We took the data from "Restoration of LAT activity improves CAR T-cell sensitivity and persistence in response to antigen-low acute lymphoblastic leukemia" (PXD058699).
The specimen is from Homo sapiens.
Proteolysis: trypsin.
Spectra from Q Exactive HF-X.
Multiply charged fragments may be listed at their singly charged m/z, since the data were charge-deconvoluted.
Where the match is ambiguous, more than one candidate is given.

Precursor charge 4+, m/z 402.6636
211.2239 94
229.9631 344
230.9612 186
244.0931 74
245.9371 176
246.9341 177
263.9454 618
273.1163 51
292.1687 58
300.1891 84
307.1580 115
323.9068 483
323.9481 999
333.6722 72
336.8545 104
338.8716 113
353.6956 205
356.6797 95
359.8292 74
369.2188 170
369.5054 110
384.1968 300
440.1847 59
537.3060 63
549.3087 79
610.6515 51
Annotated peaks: nothing assigned
Putative peptide: unidentified